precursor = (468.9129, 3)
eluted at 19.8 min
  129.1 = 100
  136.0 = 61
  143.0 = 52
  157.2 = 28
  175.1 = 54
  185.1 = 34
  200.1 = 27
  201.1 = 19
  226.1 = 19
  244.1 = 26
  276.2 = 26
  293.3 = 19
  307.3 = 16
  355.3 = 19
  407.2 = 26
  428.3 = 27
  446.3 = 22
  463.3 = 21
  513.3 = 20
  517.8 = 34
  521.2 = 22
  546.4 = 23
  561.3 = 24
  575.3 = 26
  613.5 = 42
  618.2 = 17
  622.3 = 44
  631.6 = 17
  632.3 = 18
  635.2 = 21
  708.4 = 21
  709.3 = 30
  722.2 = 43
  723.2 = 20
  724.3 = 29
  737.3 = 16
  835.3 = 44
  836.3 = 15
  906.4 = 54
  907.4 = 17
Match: AAIDKALSNNMTR
Conf.: 99%
Modified residues: none
Chemical formula: C57H101N19O20S
Calculated monoisotopic mass: 1403.7191 Da
Precursor error: -1.6 ppm
Cleavages seen: 11 of 12
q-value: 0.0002
Neutral mass: 1403.717 Da
Order not fixed by the main ion series: none
Marked peaks:
b2: 143.0
y1: 175.1
y2: 276.2
y3: 407.2
precursor-18^3: 463.3
y9^2: 517.8
y4: 521.2
y10^2: 575.3
y5-17: 618.2
y5: 635.2
y6: 722.2
y6 13C: 723.2
y7: 835.3
y7 13C: 836.3
y8: 906.4
y8 13C: 907.4

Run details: Proteolysis was carried out with trypsin. Mass spectrometer Orbitrap Fusion, fragmentation HCD. Fragment m/z values are accurate only to about 0.5.